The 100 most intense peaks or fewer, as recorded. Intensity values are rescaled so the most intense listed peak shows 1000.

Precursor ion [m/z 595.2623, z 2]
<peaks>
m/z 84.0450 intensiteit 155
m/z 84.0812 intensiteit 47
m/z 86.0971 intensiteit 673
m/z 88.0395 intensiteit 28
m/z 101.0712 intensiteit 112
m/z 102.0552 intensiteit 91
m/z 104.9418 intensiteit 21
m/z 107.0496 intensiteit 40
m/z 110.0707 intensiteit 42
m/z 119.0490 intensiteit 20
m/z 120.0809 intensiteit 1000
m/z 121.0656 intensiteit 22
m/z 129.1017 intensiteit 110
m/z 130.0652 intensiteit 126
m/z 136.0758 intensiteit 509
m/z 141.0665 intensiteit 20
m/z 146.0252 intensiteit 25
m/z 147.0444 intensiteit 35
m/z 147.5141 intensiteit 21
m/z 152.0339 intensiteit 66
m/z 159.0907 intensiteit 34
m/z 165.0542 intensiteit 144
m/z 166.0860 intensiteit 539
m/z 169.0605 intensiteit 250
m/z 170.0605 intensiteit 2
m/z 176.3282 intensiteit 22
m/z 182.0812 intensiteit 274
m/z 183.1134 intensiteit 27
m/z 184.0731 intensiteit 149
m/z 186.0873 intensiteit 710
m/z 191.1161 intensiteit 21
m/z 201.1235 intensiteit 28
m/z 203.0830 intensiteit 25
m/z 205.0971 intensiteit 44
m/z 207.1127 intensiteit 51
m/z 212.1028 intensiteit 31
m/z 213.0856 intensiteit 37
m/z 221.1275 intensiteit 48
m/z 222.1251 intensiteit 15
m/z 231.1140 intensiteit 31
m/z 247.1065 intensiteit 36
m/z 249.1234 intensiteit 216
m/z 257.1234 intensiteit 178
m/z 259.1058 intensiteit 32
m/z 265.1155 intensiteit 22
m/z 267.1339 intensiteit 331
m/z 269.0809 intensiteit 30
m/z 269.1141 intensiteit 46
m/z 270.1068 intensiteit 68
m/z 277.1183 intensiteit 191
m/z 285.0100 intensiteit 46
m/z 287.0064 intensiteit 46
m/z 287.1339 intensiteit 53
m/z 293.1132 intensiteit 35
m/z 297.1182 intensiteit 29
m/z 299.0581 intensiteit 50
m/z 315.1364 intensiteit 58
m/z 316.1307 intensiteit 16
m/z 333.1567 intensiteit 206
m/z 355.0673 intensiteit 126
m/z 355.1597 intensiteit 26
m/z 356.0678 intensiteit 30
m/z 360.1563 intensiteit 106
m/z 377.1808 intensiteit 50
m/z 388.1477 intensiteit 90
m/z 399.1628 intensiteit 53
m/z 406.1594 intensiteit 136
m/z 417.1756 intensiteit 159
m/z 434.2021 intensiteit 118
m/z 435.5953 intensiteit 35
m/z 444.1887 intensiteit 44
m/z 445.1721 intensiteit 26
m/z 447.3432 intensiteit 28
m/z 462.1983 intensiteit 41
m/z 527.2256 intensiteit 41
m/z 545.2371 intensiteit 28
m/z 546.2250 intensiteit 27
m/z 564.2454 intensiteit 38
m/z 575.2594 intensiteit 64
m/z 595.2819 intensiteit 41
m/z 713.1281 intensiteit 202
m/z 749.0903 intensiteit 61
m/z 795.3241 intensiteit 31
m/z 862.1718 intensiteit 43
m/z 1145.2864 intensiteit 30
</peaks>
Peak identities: immonium E-H2O = 84.05; immonium Q = 101.07; immonium E = 102.06; immonium F = 120.08; y1 = 166.09; b2-NH3 = 169.06; b2 = 186.09; int. FG = 205.10; y2-H2O = 249.12; int. FE-H2O = 259.11; y2 = 267.13; int. FE = 277.12; int. GQT = 287.13; b3-NH3 = 316.13; b3 = 333.16; y3-H2O = 377.18; int. FEE-H2O = 388.15; int. FEE = 406.16; y4-H2O = 434.20; b4-H2O = 444.19; b4-NH3 = 445.17; b4 = 462.20; b7 = 795.32
Suggested sequence: GQFEEFGQTF
Confidence in the match: almost certain
Modifications: none
Monoisotopic mass: 1188.5088 Da
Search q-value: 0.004
Residues the ladder does not order: G1-Q2, E5-G7

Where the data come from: Biological source: Homo sapiens. The sample: extract: MHC class I immunoprecipitated peptides. Protease digestion: not performed. Note that the instrument was orbitrap.